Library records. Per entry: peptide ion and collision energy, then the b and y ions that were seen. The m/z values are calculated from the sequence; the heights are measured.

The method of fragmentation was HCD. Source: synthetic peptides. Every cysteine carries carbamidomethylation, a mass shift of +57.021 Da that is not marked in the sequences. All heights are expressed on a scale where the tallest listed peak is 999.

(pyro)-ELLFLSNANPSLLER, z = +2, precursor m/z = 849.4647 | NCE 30
175.1190 [110] = y(1); 304.1616 [110] = y(2); 338.2074 [579] = b(3); 417.2456 [220] = y(3); 485.2758 [759] = b(4); 530.3297 [60] = y(4); 550.7884 [20] = y(10) 2+; 598.3599 [200] = b(5); 607.3304 [30] = y(11) 2+; 617.3617 [40] = y(5);
680.8646 [30] = y(12) 2+; 685.3920 [90] = b(6); 714.4145 [909] = y(6); 828.4574 [420] = y(7); 870.4720 [260] = b(8); 899.4945 [290] = y(8); 1013.5374 [350] = y(9); 1081.5676 [20] = b(10); 1100.5695 [999] = y(10); 1213.6536 [330] = y(11);
1360.7219 [40] = y(12)

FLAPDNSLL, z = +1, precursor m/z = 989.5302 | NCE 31
261.1598 [230] = b(2); 332.1969 [90] = b(3); 658.3406 [999] = y(6); 729.3777 [310] = y(7); 745.3515 [70] = b(7); 858.4356 [70] = b(8)

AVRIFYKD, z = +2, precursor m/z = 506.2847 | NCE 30
134.0448 [100] = y(1); 171.1128 [130] = b(2); 262.1397 [220] = y(2); 327.2139 [90] = b(3); 425.2031 [80] = y(3); 439.7660 [60] = b(7) 2+; 440.2980 [50] = b(4); 587.3664 [420] = b(5); 685.3555 [30] = y(5); 750.4297 [999] = b(6);
841.4567 [40] = y(6)